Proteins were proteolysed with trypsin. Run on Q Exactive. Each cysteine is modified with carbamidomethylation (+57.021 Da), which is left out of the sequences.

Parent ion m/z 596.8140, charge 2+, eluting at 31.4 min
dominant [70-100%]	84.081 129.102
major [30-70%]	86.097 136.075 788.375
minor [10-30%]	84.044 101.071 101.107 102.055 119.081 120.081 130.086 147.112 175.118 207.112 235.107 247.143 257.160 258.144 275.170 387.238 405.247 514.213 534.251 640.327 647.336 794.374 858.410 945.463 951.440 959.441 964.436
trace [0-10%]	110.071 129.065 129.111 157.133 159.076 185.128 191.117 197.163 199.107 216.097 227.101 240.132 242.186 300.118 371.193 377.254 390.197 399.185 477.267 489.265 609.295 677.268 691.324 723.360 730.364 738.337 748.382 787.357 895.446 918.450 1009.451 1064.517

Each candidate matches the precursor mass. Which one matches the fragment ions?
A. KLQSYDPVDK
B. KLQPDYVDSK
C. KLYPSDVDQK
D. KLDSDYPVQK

C, which is KLYPSDVDQK.

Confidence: almost certain
Explained peaks:
immonium Q-NH3	84.044
immonium K-NH3	84.081
immonium L/I	86.097
immonium Q	101.071
a1	101.107
y1-H2O	129.102
y1-NH3	130.086
immonium Y	136.075
y1	147.112
b2	242.186
y2-H2O	257.160
y2-NH3	258.144
y2	275.170
internal PSD	300.118
a3	377.254
b3-H2O	387.238
y3	390.197
internal PSDV	399.185
b3	405.247
y4	489.265
internal PSDVD	514.213
y6	691.324
y7	788.375
b8	918.450
y8	951.440
y9	1064.517